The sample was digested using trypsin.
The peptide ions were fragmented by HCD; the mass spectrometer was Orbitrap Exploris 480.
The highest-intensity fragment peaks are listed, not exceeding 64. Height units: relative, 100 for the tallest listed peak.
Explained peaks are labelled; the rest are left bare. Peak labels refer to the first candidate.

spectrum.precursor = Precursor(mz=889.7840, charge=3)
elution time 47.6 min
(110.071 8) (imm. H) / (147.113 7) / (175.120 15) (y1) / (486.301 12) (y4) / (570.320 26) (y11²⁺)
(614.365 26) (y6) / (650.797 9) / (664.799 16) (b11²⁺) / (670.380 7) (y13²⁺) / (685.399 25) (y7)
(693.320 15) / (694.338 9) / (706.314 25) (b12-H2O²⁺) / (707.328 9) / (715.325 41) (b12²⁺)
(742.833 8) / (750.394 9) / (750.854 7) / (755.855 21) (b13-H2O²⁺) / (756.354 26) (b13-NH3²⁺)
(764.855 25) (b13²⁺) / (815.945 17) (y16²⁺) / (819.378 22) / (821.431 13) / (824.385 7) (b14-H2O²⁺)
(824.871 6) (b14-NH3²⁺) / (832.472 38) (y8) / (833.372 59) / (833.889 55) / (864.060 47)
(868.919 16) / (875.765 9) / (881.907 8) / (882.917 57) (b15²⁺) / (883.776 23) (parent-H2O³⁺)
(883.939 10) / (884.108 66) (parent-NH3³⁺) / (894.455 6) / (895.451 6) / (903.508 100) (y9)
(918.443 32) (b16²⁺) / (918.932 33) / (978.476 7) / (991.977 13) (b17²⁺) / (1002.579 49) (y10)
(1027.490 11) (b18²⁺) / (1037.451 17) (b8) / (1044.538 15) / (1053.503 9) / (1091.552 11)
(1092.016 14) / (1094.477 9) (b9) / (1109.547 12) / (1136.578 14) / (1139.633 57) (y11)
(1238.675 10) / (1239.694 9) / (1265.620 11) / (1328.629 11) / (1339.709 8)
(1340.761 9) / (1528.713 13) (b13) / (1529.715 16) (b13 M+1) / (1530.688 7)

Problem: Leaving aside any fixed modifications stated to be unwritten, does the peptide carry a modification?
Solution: The answer is yes: carbamidomethylation on C1.

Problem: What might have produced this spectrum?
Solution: C[+57.0215]TYRPVMEGPHTVHVAFAGAPITR [secure, 99%]

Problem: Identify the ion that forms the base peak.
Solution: The peak at m/z 903.508 comes from y9, that is, the last 9 residues (AFAGAPITR), charge 1+.